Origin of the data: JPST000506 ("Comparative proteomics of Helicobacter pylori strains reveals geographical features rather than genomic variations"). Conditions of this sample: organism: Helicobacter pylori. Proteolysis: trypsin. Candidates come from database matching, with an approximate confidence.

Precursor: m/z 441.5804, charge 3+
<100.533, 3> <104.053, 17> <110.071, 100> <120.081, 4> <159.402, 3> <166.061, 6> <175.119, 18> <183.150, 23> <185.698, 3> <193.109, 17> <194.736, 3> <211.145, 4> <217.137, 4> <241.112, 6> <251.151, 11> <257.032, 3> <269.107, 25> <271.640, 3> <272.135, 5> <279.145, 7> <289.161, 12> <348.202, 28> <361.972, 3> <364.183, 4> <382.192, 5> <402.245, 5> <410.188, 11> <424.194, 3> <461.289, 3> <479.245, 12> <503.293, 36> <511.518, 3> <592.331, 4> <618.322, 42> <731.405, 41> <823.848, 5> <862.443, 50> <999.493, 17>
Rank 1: IPIHMIDTINR
Chance of being right: 99%
Close rivals: -
Modifications: none
Theoretical neutral mass: 1321.7176 Da
Precursor mass error: +1.3 ppm
Matched intensity: 84%
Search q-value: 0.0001
Organism: Helicobacter pylori
Order taken from the database: I1-P2
Peak assignments:
immonium M 104.053
immonium H 110.071
y1 175.119
a2 183.150
b2 211.145
internal HM-CO 241.112
internal IH 251.151
internal HM 269.107
y2-NH3 272.135
y2 289.161
internal PIH 348.202
internal IHM 382.192
y3 402.245
b4 461.289
internal PIHM 479.245
y4 503.293
b5 592.331
y5 618.322
y6 731.405
y7 862.443
y8 999.493